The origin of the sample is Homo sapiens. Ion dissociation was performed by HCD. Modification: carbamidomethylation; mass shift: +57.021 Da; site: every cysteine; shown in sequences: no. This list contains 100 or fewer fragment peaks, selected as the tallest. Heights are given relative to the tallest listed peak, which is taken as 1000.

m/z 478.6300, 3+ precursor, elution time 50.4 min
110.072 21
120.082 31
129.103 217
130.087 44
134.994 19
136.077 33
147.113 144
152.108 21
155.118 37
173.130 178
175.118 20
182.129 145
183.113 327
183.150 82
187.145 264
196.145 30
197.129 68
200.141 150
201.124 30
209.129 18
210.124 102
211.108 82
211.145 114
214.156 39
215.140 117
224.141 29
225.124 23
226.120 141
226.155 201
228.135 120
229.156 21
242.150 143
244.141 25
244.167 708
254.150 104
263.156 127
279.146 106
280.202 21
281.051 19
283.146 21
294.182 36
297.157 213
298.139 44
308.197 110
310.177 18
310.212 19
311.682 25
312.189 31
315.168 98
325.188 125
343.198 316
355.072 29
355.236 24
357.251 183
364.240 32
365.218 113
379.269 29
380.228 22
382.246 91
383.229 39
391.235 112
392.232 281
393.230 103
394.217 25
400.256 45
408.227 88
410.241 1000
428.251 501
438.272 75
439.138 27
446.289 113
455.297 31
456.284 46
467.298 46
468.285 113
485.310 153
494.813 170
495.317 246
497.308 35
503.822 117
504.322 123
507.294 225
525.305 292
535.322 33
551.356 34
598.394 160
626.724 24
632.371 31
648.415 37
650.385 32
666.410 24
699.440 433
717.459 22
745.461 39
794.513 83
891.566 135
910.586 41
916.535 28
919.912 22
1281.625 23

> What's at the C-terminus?
Lysine [K].

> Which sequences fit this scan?
QVSLPPLTIQLPK
Match probability: 99%

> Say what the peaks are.
410.241: b4-18 | 244.167: y2 | 428.251: b4 | 699.440: y6 | 183.113: int. SL-18 | 343.198: int. TIQ | 525.305: b5 | 187.145: int. LT-28 | 507.294: b5-18 | 129.103: y1-18 | 297.157: b3-18 | 226.155: y2-18 | 357.251: y3 | 173.130: int. SL-28 | 494.813: y9-18^2+ | 598.394: y5 | 485.310: y4 | 200.141: a2 | 147.113: y1 | 242.150: int. IQ | 891.566: y8-18 | 325.188: int. TIQ-18 | 504.322: y9^2+ iso1 | 228.135: b2 | 215.140: int. LT | 503.822: y9^2+ | 211.145: int. LP | 468.285: y4-17 | 446.289: y8-18^2+ | 308.197: int. LPP | 210.124: b2-18 | 315.168: b3 | 794.513: y7-18 | 211.108: b2-17 | 183.150: int. LP-28 | 197.129: int. LT-18 | 456.284: int. LTIQ | 467.298: y4-18 | 400.256: a4 | 298.139: b3-17 | 130.087: y1-17 | 214.156: int. IQ-28 | 497.308: a5 | 551.356: y10-18^2+ | 650.385: int. PPLTIQ | 455.297: y8^2+ | 201.124: int. SL | 355.236: int. IQL

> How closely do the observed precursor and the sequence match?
+2.0 ppm, based on a calculated m/z of 478.6291.

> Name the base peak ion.
The peak at m/z 410.241 comes from b4-18, that is, the first 4 residues (QVSL), charge 1+ after loss of water.